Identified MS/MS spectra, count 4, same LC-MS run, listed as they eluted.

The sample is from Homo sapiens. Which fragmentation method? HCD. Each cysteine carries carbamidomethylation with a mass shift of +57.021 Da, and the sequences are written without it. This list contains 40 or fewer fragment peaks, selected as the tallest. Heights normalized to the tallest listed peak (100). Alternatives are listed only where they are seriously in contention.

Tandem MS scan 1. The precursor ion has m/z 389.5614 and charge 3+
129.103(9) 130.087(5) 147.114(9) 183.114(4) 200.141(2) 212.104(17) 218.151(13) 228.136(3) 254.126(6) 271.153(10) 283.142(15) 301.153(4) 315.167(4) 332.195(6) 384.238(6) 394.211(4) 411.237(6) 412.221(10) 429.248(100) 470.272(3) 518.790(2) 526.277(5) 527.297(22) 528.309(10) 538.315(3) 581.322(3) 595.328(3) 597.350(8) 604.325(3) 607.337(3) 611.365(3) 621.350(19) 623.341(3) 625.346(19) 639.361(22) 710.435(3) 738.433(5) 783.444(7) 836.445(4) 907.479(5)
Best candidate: INRPGTVPNAK
Conf.: secure, 99%
Competing matches: n/a
Precursor error: +4.8 ppm; Explained intensity: 78%; From protein: Protein NDRG4 (NDRG4, Q9ULP0); Precursor neutral mass: 1165.662 Da
Fragment assignments: 147.114 (y1) | 218.151 (y2) | 332.195 (y3) | 429.248 (y4) | 783.444 (y8) | 470.272 (y9^2) | 527.297 (y10^2) | 228.136 (b2) | 384.238 (b3) | 538.315 (b5) | 639.361 (b6) | 738.433 (b7) | 129.103 (y1-18) | 130.087 (y1-17) | 315.167 (y3-17) | 411.237 (y4-18) | 412.221 (y4-17) | 621.350 (b6-18) | 200.141 (a2) | 611.365 (a6) | 710.435 (a7) | 212.104 (internal-PN) | 271.153 (internal-NR) | 283.142 (internal-PNA)

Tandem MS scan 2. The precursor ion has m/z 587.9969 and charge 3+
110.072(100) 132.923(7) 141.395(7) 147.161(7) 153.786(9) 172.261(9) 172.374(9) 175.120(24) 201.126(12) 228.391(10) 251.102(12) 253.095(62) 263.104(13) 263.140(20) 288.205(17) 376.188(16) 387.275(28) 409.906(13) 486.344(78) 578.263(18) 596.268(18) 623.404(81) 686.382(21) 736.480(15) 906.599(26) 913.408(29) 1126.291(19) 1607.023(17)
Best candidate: HDIETPYGLLHVVIR
Conf.: secure, 99%
Competing matches: n/a
Precursor error: +6.5 ppm; Explained intensity: 71%; From protein: Protein NDRG4 (NDRG4, Q9ULP0); Precursor neutral mass: 1760.969 Da
Fragment assignments: 175.120 (y1) | 288.205 (y2) | 387.275 (y3) | 486.344 (y4) | 623.404 (y5) | 736.480 (y6) | 906.599 (y8) | 253.095 (b2) | 596.268 (b5) | 913.408 (b8) | 578.263 (b5-18) | 110.072 (immonium H)

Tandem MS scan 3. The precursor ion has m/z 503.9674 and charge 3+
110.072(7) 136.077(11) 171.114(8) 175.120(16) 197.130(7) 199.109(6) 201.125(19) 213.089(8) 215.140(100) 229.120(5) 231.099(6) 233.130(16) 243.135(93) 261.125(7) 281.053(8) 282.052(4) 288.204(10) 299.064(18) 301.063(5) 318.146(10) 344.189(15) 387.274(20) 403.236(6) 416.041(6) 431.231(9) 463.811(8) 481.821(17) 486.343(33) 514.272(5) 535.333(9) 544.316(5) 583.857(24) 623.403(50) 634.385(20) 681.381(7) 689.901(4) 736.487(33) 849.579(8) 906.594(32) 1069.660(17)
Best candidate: IETPYGLLHVVIR
Conf.: secure, 99%
Competing matches: n/a
Precursor error: +5.9 ppm; Explained intensity: 82%; From protein: Protein NDRG4 (NDRG4, Q9ULP0); Precursor neutral mass: 1508.880 Da
Fragment assignments: 175.120 (y1) | 288.204 (y2) | 387.274 (y3) | 486.343 (y4) | 623.403 (y5) | 736.487 (y6) | 849.579 (y7) | 906.594 (y8) | 1069.660 (y9) | 535.333 (y9^2) | 583.857 (y10^2) | 634.385 (y11^2) | 243.135 (b2) | 689.901 (y12-18^2) | 215.140 (a2) | 171.114 (internal-GL) | 199.109 (internal-TP) | 213.089 (internal-ET-18) | 231.099 (internal-ET) | 233.130 (internal-PY-28) | 261.125 (internal-PY) | 318.146 (internal-PYG) | 431.231 (internal-PYGL) | 544.316 (internal-PYGLL) | 681.381 (internal-PYGLLH) | 110.072 (immonium H) | 136.077 (immonium Y)

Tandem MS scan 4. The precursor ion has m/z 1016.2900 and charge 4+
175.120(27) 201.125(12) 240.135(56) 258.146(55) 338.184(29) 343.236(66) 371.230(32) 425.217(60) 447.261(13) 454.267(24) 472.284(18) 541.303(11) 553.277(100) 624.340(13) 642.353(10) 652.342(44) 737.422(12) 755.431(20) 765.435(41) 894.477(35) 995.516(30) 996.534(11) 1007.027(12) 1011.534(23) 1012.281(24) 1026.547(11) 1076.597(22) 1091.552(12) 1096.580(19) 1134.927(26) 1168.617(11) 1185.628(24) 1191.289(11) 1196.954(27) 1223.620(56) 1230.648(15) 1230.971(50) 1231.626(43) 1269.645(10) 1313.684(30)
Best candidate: AATKLSGLTSTLPDTVLSHLFSQEELVNNTELVQSYR
Conf.: probable, 90%
Competing matches: n/a
Precursor error: +8.7 ppm; Explained intensity: 62%; From protein: Protein NDRG4 (NDRG4, Q9ULP0); Precursor neutral mass: 4061.131 Da
Fragment assignments: 175.120 (y1) | 338.184 (y2) | 425.217 (y3) | 553.277 (y4) | 652.342 (y5) | 765.435 (y6) | 894.477 (y7) | 995.516 (y8) | 1223.620 (y10) | 1230.971 (y33^3) | 1091.552 (y9-18) | 201.125 (internal-LS) | 240.135 (internal-LSG-18) | 258.146 (internal-LSG) | 343.236 (internal-TKL) | 371.230 (internal-LSGL)